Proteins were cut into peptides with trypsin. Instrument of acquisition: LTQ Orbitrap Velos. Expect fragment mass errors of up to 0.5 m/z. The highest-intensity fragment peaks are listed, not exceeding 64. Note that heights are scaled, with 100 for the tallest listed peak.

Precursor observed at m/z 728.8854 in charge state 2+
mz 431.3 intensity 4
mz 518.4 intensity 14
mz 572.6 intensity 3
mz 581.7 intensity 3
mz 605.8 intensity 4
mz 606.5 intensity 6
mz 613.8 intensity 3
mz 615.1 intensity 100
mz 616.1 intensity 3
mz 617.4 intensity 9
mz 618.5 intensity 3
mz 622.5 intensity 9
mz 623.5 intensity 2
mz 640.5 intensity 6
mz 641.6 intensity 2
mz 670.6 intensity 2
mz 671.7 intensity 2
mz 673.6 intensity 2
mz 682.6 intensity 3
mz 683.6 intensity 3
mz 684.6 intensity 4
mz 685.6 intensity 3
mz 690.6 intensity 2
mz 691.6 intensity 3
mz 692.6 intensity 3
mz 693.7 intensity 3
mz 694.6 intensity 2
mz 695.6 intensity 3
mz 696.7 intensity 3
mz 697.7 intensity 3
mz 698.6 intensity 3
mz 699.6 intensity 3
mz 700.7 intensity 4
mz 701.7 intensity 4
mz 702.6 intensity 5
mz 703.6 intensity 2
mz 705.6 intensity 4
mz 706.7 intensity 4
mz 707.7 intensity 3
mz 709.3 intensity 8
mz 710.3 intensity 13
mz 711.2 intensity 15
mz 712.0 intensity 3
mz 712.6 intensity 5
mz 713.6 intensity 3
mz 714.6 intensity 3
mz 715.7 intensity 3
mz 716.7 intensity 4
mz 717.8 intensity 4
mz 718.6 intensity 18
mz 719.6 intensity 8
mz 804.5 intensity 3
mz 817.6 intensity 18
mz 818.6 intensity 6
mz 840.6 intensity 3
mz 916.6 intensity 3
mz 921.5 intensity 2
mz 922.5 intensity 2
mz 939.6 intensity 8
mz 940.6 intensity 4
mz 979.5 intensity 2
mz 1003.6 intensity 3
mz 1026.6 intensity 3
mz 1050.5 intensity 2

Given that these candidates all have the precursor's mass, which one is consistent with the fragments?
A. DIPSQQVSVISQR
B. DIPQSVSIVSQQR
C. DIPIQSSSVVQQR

DIPQSVSIVSQQR, labeled B. Looking at matched b and y ions, we get 3 for A, 12 for B and 5 for C.

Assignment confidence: 99%
Peak labels: 431.3 -> y3, 518.4 -> y4, 615.1 -> y11++, 617.4 -> y5, 618.5 -> y5 iso1, 622.5 -> b6-H2O, 640.5 -> b6, 641.6 -> b6 iso1, 817.6 -> y7, 818.6 -> y7 iso1, 840.6 -> b8, 916.6 -> y8, 921.5 -> b9-H2O, 939.6 -> b9, 940.6 -> b9 iso1, 1003.6 -> y9, 1026.6 -> b10